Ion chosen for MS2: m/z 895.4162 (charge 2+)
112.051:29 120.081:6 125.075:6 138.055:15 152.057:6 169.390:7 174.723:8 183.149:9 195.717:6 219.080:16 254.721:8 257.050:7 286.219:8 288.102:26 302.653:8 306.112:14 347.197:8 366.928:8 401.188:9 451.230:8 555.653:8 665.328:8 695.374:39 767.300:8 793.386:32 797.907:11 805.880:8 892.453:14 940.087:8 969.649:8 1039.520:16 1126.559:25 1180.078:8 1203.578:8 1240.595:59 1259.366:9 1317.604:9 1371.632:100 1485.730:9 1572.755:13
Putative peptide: AM(ox)SIMNSFVQDVFER
Conf.: 99%
Modified residues: oxidation on M2
Elemental formula: C77H120N20O25S2
Theoretical neutral mass: 1788.8175 Da
Bonds covered: 10 of 14
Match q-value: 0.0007
Marked peaks: Imm-F (120.081), b(2) (219.080), b(3)-H2O (288.102), b(3) (306.112), b(4)-H2O (401.188), y(3) (451.230), y(5) (665.328), y(6) (793.386), y(7) (892.453), y(8) (1039.520), y(9) (1126.559), y(10) (1240.595), y(11) (1371.632)

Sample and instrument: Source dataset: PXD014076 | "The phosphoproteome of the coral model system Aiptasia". Taxon: Exaiptasia diaphana. Recorded for this sample: material: whole anemones; extract: TiO2 phosphopeptide enrichment after high pH fractionation. Proteolytic enzyme: trypsin. Charge deconvolution was applied to those fragments whose charge was readable.